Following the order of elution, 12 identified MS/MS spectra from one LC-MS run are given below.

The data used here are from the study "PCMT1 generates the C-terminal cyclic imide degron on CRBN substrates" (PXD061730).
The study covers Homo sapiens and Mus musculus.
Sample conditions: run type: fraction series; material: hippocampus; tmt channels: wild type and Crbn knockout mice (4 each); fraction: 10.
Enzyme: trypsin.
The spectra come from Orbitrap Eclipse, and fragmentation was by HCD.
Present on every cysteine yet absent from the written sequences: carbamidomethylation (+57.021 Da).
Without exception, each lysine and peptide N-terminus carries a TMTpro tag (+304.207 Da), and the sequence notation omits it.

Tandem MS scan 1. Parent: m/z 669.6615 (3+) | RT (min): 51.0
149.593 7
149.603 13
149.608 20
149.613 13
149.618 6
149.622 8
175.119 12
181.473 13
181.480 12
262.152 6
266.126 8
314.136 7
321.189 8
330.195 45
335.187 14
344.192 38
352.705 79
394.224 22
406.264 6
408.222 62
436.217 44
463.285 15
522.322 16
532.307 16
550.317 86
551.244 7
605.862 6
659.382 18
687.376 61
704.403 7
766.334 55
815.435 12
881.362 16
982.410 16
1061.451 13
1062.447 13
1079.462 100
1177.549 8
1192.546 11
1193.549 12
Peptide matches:
1. TGSHQIPTDSQDSSSR (confidence 0.99)
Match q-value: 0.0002
Annotated peaks: y1 175.119, y2 262.152, HQ internal 266.126, PTD internal 314.136, b4-18^2 335.187, b4^2 344.192, b1 406.264, b5^2 408.222, y4 436.217, b2 463.285, a3 522.322, b3-18 532.307, b3 550.317, y5 551.244, a4 659.382, b4 687.376, y7 766.334, b5 815.435, y8 881.362, y9 982.410, y10-18 1061.451, y10-18 iso1 1062.447, y10 1079.462, y11 1192.546, y11 iso1 1193.549

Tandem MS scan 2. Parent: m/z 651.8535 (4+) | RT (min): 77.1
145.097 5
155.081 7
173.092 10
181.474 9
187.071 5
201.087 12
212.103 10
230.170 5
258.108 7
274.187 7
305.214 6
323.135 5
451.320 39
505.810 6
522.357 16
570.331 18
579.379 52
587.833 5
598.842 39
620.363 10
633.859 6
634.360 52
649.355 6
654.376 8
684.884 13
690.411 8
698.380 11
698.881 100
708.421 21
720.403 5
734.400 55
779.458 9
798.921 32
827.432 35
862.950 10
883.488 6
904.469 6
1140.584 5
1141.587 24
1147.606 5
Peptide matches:
1. KESGEGAEAEGATAEGAK (confidence 0.99)
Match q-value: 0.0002
Annotated peaks: AT-28 internal 145.097, AT-18 internal 155.081, AT internal 173.092, GE internal 187.071, AE internal 201.087, EGA internal 258.108, intact tag 305.214, y1 451.320, b4^2 505.810, y2 522.357, b5^2 570.331, y3 579.379, b6^2 598.842, b7^2 634.360, y4-18 690.411, b8^2 698.881, y4 708.421, b9^2 734.400, y5 779.458, b10^2 798.921, b11^2 827.432, b12^2 862.950, b13-18^2 904.469

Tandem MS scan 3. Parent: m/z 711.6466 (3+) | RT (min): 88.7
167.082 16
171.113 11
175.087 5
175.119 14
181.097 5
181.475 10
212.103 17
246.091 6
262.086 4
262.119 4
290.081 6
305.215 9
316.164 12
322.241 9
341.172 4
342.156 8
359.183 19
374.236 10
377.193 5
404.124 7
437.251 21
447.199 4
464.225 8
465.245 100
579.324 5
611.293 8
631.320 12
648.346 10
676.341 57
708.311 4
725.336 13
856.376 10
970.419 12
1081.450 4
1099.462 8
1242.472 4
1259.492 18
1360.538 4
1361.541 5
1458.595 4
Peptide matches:
1. CPNPTCENMNFSW[Oxidation]R (confidence 0.99)
Annotated peaks: y1 175.119, PN internal 212.103, NM internal 246.091, TC internal 262.086, NF internal 262.119, CE internal 290.081, intact tag 305.215, y2-18 359.183, y2 377.193, CEN internal 404.124, a1 437.251, y3-17 447.199, y3 464.225, b1 465.245, y4 611.293, a3 648.346, b3 676.341, y5-17 708.311, y5 725.336, y6 856.376, y7 970.419, y8-18 1081.450, y8 1099.462, y9-17 1242.472, y9 1259.492, y10 1360.538, y10 iso1 1361.541

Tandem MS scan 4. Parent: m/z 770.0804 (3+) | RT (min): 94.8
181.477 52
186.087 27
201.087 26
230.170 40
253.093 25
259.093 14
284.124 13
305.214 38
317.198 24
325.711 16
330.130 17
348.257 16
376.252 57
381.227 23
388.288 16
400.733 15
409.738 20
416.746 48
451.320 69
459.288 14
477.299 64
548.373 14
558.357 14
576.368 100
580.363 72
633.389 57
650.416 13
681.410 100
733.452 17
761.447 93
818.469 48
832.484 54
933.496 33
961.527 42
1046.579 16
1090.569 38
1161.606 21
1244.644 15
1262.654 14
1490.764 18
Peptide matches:
1. ATVGQAEEATIDHTEK (confidence 0.99)
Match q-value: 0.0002
Annotated peaks: GQ internal 186.087, AE internal 201.087, DH internal 253.093, EE internal 259.093, intact tag 305.214, AEE internal 330.130, a1 348.257, b1 376.252, y4-18^2 400.733, y4^2 409.738, y1 451.320, b2-18 459.288, b2 477.299, a3 548.373, b3-18 558.357, b3 576.368, y2 580.363, b4 633.389, y3 681.410, a5 733.452, b5 761.447, y4 818.469, b6 832.484, y5 933.496, b7 961.527, y6 1046.579, b8 1090.569, b9 1161.606, b10-18 1244.644, b10 1262.654, b12 1490.764

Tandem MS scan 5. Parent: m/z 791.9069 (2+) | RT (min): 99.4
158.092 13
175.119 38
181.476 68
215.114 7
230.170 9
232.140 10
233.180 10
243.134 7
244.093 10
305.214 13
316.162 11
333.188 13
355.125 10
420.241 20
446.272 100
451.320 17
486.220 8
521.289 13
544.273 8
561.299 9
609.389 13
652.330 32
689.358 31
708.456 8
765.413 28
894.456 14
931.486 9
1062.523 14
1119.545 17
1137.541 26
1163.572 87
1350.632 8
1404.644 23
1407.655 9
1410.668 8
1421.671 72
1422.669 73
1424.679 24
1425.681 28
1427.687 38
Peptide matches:
1. DTMLEQDITGR (confidence 0.99)
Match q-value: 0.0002
Annotated peaks: y1-17 158.092, y1 175.119, y2-17 215.114, y2 232.140, LE internal 243.134, QD internal 244.093, intact tag 305.214, y3-17 316.162, y3 333.188, b1 420.241, y4 446.272, LEQD internal 486.220, b2 521.289, y5-17 544.273, y5 561.299, b3 652.330, y6 689.358, b4 765.413, b5 894.456, y8 931.486, y9 1062.523, b7 1137.541, y10 1163.572

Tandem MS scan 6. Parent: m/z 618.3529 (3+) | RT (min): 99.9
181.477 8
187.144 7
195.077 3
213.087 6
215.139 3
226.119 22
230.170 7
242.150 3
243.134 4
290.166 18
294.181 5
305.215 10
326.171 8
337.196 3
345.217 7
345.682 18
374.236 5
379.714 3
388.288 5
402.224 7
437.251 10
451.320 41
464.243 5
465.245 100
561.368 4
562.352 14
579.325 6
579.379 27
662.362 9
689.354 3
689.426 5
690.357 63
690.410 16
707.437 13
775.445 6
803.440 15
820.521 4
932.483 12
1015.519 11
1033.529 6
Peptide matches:
1. CPQLETLQQK (confidence 0.99)
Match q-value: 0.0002
Annotated peaks: TL-28 internal 187.144, TL internal 215.139, PQ internal 226.119, QL internal 242.150, LE internal 243.134, intact tag 305.215, a1 437.251, y1 451.320, b1 465.245, y2-18 561.368, y2-17 562.352, y2 579.379, a3 662.362, y3-18 689.426, b3 690.357, y3-17 690.410, y3 707.437, a4 775.445, b4 803.440, y4 820.521, b5 932.483, b6-18 1015.519, b6 1033.529

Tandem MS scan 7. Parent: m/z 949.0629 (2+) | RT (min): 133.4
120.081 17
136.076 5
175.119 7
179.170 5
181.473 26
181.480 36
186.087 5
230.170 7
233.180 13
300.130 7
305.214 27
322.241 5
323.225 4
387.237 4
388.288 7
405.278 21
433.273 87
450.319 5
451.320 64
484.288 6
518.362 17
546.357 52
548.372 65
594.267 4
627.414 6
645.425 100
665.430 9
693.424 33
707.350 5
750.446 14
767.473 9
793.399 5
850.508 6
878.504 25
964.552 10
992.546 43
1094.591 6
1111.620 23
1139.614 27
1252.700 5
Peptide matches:
1. QIFGQNFIPPK (confidence 0.99)
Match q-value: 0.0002
Annotated peaks: imm(F) 120.081, GQ internal 186.087, GQN internal 300.130, intact tag 305.214, a1 405.278, b1 433.273, y1 451.320, a2 518.362, b2 546.357, y2 548.372, y3-18 627.414, y3 645.425, a3 665.430, b3 693.424, b4 750.446, a5 850.508, b5 878.504, a6 964.552, b6 992.546, a7 1111.620, b7 1139.614, b8 1252.700

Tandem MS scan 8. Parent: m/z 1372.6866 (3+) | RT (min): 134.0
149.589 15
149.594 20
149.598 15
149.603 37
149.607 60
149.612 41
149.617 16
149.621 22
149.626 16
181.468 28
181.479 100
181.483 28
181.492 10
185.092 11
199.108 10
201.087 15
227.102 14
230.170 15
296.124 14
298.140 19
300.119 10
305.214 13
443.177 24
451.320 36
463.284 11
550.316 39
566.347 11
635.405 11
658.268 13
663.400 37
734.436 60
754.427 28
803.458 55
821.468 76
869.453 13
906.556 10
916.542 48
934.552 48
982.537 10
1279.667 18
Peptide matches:
1. GTSLASLPSEESQLSTEAEDVTTAQPEALDSTDK (confidence 0.90)
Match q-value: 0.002
Annotated peaks: PS internal 185.092, PE-28 internal 199.108, EA internal 201.087, PE internal 227.102, PEA internal 298.140, intact tag 305.214, PSEE internal 443.177, y1 451.320, b2 463.284, b3 550.316, y2 566.347, a4 635.405, PSEESQ internal 658.268, b4 663.400, b5 734.436, y4 754.427, b6-18 803.458, b6 821.468, y5 869.453, a7 906.556, b7-18 916.542, b7 934.552, y6 982.537, y9 1279.667

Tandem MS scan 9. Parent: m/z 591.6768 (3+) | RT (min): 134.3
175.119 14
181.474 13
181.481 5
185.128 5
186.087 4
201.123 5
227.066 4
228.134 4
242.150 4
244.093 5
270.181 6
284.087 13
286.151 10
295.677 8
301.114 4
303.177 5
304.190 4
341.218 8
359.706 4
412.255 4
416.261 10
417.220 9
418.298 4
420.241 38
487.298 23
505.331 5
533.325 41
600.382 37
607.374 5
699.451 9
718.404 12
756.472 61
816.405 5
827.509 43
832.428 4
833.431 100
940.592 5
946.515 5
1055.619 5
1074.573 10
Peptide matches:
1. DLGQDLAGVIAIQR (confidence 0.99)
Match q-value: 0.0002
Annotated peaks: y1 175.119, LA internal 185.128, GQ internal 186.087, AGV internal 228.134, IQ internal 242.150, QD internal 244.093, GVI internal 270.181, y2-17 286.151, GQD internal 301.114, y2 303.177, LAGV internal 341.218, y3 416.261, b1 420.241, y4 487.298, a2 505.331, b2 533.325, y5 600.382, y6 699.451, b4 718.404, y7 756.472, b5-17 816.405, y8 827.509, b5 833.431, y9 940.592, b6 946.515, y10 1055.619, b8 1074.573

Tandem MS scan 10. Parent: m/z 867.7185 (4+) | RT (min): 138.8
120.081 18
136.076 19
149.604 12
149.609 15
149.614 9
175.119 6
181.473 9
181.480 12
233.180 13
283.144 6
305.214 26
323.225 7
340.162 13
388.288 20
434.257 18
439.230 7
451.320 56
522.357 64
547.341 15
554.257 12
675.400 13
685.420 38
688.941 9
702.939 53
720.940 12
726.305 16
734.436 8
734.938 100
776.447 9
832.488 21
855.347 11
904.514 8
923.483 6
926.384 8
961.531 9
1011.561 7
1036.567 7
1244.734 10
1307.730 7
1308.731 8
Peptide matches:
1. ELQTM[Oxidation]LKPGGQVDGDEALEFYAK (confidence 0.99)
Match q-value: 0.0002
Annotated peaks: imm(F) 120.081, imm(Y) 136.076, intact tag 305.214, PGGQ internal 340.162, b1 434.257, PGGQV internal 439.230, y1 451.320, y2 522.357, b2 547.341, PGGQVD internal 554.257, b3 675.400, y3 685.420, b7^2 734.938, b4 776.447, y4 832.488, b11^2 904.514, b5 923.483, y5 961.531, b13^2 1011.561, b6 1036.567

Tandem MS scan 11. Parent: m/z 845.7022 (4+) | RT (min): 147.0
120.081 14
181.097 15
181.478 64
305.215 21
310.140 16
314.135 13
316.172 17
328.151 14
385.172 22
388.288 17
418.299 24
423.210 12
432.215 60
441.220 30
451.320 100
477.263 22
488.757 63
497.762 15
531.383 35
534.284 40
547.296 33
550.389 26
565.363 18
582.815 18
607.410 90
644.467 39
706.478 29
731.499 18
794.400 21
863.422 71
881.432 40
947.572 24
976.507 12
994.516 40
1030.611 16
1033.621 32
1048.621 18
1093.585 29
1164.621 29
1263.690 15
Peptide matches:
1. GDGPYSLVAVINSAQDAPSEAPTEVGVK (confidence 0.90)
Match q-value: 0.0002
Annotated peaks: intact tag 305.215, PTE-18 internal 310.140, PSE internal 314.135, PTE internal 328.151, APSE internal 385.172, y1 451.320, b2 477.263, b3 534.284, y2 550.389, y3 607.410, y4 706.478, b5 794.400, b6-18 863.422, b6 881.432, b7-18 976.507, b7 994.516, y7 1033.621, b8 1093.585, b9 1164.621, b10 1263.690

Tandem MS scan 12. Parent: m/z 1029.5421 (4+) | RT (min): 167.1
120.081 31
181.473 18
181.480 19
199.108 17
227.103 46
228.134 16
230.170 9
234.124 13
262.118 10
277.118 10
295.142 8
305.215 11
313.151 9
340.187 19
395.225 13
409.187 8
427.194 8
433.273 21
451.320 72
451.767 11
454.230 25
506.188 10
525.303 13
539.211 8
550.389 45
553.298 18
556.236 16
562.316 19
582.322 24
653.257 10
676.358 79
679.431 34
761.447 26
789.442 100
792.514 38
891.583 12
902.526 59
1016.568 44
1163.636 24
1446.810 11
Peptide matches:
1. QENIINFFEDNFVPEINVTTPSQNEVLEVK (confidence 0.90)
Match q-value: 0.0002
Annotated peaks: imm(F) 120.081, TP internal 199.108, PE internal 227.103, NI internal 228.134, NF-28 internal 234.124, NF internal 262.118, FE internal 277.118, FF internal 295.142, intact tag 305.215, PSQ internal 313.151, PEI internal 340.187, NFF internal 409.187, PSQN internal 427.194, b1 433.273, y1 451.320, PEIN internal 454.230, FEDN internal 506.188, FFED internal 539.211, y2 550.389, PEINV internal 553.298, PSQNE internal 556.236, b2 562.316, b3 676.358, y3 679.431, a4 761.447, b4 789.442, y4 792.514, y5 891.583, b5 902.526, b6 1016.568, b7 1163.636, y10 1446.810